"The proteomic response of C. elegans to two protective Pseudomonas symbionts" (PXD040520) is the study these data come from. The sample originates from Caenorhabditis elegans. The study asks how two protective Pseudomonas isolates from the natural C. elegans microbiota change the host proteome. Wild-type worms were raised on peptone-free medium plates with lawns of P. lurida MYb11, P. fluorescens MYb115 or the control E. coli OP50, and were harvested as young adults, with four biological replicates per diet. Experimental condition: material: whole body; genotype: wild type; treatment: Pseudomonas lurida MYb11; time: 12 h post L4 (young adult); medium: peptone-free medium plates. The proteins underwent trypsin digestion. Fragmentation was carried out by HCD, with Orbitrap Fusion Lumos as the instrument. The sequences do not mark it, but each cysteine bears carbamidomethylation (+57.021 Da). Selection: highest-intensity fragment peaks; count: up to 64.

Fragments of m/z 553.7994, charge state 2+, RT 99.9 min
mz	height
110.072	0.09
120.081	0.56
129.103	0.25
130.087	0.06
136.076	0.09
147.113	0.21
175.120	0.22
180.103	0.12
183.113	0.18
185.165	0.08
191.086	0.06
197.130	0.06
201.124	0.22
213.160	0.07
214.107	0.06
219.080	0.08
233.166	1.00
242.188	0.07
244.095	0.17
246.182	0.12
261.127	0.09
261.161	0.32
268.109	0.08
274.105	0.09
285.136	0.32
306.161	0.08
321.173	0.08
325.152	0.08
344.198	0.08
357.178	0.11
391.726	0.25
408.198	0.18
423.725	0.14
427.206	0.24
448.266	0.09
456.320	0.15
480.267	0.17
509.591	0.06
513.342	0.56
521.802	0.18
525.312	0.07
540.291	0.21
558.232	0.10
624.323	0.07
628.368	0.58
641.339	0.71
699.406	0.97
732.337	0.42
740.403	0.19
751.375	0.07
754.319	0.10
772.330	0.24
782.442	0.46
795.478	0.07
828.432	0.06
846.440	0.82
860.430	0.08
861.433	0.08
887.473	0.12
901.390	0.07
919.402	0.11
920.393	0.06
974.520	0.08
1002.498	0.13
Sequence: FLM(ox)AN(deam)GPLVK
Probability: 0.99
PTMs: oxidation on M3 and deamidation on N5; Chemical formula: C51H83N11O14S; Precursor mass error: +0.1 ppm; Cleavages seen: 8 of 9; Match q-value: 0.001; Source protein: Rab GDP dissociation inhibitor (gdi-1, Q2V4S2); Taxon: Caenorhabditis elegans; Precursor neutral mass: 1105.584 Da; Order not fixed by the main ion series: P7-L8
Peaks accounted for: 147.11 (y1); 246.18 (y2); 456.32 (y4); 513.34 (y5); 628.37 (y6); 699.41 (y7); 846.44 (y8); 423.73 (y8++); 480.27 (y9++); 261.16 (b2); 408.20 (b3); 129.10 (y1-H2O); 130.09 (y1-NH3); 782.44 (y8-CH4SO); 391.73 (y8-CH4SO++); 448.27 (y9-CH4SO++); 344.20 (b3-CH4SO); 233.17 (a2); 521.80 (precursor-CH4SO++); 185.17 (int LV-CO); 191.09 (int M(ox)A-CO); 213.16 (int LV); 219.08 (int M(ox)A); 244.10 (int AN(deam)G); 261.13 (int LM(ox)); 120.08 (imm. F)